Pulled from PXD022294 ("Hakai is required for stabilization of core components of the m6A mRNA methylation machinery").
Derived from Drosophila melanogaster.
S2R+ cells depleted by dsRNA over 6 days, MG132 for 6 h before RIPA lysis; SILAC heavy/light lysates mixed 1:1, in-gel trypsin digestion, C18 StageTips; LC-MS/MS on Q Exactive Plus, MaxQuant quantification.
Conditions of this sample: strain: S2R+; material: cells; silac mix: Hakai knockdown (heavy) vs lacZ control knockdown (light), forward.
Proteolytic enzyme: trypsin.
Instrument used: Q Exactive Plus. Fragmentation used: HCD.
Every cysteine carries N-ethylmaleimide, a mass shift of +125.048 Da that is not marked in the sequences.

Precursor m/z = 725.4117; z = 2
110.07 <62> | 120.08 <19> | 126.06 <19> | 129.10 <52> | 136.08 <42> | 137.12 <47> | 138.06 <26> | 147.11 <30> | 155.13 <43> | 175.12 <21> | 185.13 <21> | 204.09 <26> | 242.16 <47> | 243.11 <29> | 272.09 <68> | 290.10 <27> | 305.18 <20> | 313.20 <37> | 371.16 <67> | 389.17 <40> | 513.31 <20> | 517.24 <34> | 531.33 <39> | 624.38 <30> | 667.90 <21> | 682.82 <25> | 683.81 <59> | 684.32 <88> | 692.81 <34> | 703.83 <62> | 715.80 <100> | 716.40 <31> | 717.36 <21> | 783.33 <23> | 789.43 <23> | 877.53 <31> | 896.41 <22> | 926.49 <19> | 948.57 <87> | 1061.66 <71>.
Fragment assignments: y(1) at 155.13, y(2) at 242.16, y(3) at 313.20, y(5) at 513.31, y(8) at 877.53, y(9) at 948.57, y(10) at 1061.66, y(10)++ at 531.33, y(12)++ at 624.38, y(13)++ at 667.90, b(3) at 290.10, b(4) at 389.17, y(1)-H2O at 137.12, b(3)-H2O at 272.09, b(4)-H2O at 371.16, p-H2O++ at 716.40, internal-LA at 185.13
Rank 1: DSSVLADK[+8.0142]ITVASK[+8.0142]
How sure: 99%
Modifications: a heavy SILAC label on K8 and a heavy SILAC label on K14; Elemental formula: C49[13C]12H108N12[15N]4O23; Theoretical neutral mass: 1448.8057 Da; Precursor error: +2.2 ppm; Matched intensity: 46%; Bond coverage: 10 of 13; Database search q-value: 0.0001; Measured neutral mass: 1448.809 Da; Residues the ladder does not order: D7-I9, T10-V11